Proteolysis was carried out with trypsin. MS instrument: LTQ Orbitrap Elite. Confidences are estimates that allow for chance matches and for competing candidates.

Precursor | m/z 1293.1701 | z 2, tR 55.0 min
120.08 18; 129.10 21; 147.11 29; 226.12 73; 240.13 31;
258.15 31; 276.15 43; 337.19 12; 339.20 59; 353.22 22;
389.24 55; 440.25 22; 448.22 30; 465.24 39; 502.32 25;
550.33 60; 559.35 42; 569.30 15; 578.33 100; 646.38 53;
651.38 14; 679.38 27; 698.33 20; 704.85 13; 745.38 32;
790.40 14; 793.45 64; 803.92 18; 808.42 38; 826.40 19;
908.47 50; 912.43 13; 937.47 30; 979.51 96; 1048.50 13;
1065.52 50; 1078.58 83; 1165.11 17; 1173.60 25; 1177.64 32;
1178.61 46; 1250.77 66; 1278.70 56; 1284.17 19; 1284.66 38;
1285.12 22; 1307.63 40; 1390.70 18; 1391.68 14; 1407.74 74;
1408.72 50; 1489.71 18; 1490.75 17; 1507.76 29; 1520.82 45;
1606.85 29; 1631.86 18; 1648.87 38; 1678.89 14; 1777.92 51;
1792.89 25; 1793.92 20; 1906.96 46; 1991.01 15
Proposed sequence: [-17.0265]-QKPQITEEQLETVVADFSGLLEK
Reliability: very high
Modifications: cyclisation to pyroglutamate on the N-terminus; Calculated mass: 2584.3272 Da; Backbone bonds with an ion: 21 of 22; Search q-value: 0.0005; Neutral mass: 2584.326 Da
Annotated peaks:
120.08  Imm-F
129.10  y1-H2O
147.11  y1
226.12  internal PQ
240.13  b2
258.15  y2-H2O
276.15  y2
337.19  b3
339.20  internal PQI
389.24  y3
440.25  internal PQIT
448.22  b4-NH3
465.24  b4
502.32  y4
550.33  a5
559.35  y5
569.30  internal PQITE
578.33  b5
646.38  y6
651.38  a6
679.38  b6
698.33  internal PQITEE
704.85  b12 2+
745.38  b13-H2O 2+
790.40  b7-H2O
793.45  y7
803.92  b14 2+
808.42  b7
908.47  y8
937.47  b8
979.51  y9
1048.50  b9-NH3
1065.52  b9
1078.58  y10
1165.11  y21-NH3 2+
1173.60  y21 2+
1177.64  y11
1178.61  b10
1278.70  y12
1284.17  precursor-H2O 2+
1284.66  precursor-NH3 2+
1307.63  b11
1390.70  b12-H2O
1391.68  b12-NH3
1407.74  y13
1490.75  b13-NH3
1507.76  b13
1520.82  y14
1606.85  b14
1631.86  y15-NH3
1648.87  y15
1777.92  y16
1792.89  b16
1906.96  y17
1991.01  y18-NH3